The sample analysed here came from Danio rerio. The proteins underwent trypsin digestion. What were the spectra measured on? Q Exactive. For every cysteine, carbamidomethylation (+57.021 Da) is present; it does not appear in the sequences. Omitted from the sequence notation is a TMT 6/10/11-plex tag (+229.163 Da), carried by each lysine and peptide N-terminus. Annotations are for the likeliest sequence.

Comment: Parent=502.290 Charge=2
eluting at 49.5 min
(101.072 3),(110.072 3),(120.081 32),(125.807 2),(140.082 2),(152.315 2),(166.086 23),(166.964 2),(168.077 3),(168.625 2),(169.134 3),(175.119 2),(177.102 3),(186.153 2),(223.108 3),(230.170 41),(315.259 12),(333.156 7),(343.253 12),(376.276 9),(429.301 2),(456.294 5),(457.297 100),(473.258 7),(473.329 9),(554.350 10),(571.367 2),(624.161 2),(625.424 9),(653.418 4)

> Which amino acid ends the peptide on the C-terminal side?
The residue is phenylalanine (F).

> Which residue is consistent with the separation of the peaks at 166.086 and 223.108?
A difference of 57.022 is observed; it matches glycine (G), residue mass 57.021.

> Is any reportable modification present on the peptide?
Negative.

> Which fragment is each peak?
y1 (166.086) | y2 (223.108) | b1 (343.253) | b2 (457.297) | b3 (554.350) | b4 (653.418) | y3-H2O (333.156) | a1 (315.259) | a2 (429.301) | a4 (625.424) | immonium Q (101.072) | immonium F (120.081) | whole tag (230.170)

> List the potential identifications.
INPVQGF 99%

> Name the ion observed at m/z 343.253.
You are looking at b1 at m/z 343.253, which corresponds to the first residue (I), charge 1+.

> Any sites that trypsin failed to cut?
Count: 0.

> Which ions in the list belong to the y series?
y1 and y2.